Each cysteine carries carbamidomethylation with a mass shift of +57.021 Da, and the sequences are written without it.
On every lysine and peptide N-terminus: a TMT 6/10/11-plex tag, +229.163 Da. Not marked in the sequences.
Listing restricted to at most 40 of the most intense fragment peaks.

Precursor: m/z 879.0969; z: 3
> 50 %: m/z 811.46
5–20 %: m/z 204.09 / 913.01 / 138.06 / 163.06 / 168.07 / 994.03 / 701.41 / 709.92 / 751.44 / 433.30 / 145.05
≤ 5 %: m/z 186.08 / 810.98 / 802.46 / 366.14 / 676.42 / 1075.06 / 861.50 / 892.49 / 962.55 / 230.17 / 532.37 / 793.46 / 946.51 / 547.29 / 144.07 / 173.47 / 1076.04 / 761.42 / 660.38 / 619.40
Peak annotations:
m/z 433.30: y2 +GK
m/z 532.37: y3 +V
m/z 619.40: y4 +S
m/z 676.42: y5 +G
m/z 861.50: y7 +GQ
m/z 962.55: y8 +T
m/z 138.06: HexNAc fragment
m/z 144.07: HexNAc fragment
m/z 168.07: HexNAc-2H2O
m/z 186.08: HexNAc-H2O
m/z 204.09: HexNAc
m/z 366.14: HexHexNAc
m/z 709.92: Y0++
m/z 811.46: Y1++
m/z 913.01: Y2++
m/z 994.03: Y3++
m/z 1075.06: Y4++
m/z 230.17: tag ion
Interpretation: N(HexNAc2Hex5)LTGQGSVGK, probability 0.90
PTMs: an N-glycan of composition HexNAc2Hex5 on N1
Chemical formula: C101[13C]8H185N17[15N]2O54
Explained intensity: 81%
Bond coverage: 6 of 9
Taxon: Chlamydomonas reinhardtii
Measured neutral mass: 2634.269 Da
Order not fixed by the main ion series: N1-L2, G4-Q5, G9-K10

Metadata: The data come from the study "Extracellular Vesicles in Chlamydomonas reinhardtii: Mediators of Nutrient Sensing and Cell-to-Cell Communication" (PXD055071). Organism: Chlamydomonas reinhardtii. Sample conditions: material: extracellular vesicles from culture medium. For digestion, trypsin was used. Spectra were recorded on Orbitrap Fusion using HCD fragmentation.